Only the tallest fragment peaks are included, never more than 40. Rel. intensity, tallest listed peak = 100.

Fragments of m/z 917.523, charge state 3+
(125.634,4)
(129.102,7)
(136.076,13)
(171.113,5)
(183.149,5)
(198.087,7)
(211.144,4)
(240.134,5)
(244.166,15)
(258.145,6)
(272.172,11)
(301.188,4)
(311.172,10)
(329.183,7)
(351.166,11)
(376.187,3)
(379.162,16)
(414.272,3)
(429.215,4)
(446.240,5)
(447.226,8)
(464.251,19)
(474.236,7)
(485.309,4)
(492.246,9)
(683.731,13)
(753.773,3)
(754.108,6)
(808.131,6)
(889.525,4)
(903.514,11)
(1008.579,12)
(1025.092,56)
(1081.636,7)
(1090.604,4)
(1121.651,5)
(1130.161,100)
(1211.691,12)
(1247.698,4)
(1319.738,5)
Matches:
1) IGSAYPLPQELSIEVKGRDLVAGLPK (probable)
Mods: none | Formula: C125H208N32O37 | Theoretical neutral mass: 2749.5378 Da | Intensity explained: 75% | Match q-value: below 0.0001 | Protein's organism: Akkermansia muciniphila | Order taken from the database: I1-G2, P8-V21, G23-L24, P25-K26
Labelled peaks: 1130.161: y21^2+ | 1025.092: y19^2+ | 464.251: a5 | 379.162: internal GSAY | 244.166: y2 | 136.076: imm. Y | 1008.579: y10-17 | 1211.691: y22^2+ | 311.172: b4-18 | 492.246: b5 | 1081.636: y20^2+ | 129.102: y1-18 | 329.183: b4 | 474.236: b5-18 | 258.145: b3 | 240.134: b3-18 | 183.149: internal PL-28 | 1121.651: y21-17^2+ | 171.113: b2 | 211.144: internal PL | 485.309: y5 | 301.188: a4 | 414.272: y4

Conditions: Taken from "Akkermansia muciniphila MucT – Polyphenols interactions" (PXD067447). Sample organism: Akkermansia muciniphila ATCC BAA-835. The sample: strain: MucT (ATCC BAA-835); material: cells; medium: basal medium; treatment: vehicle control; time: 21 h. The proteins underwent trypsin digestion. Acquired on Orbitrap Exploris 480 with HCD.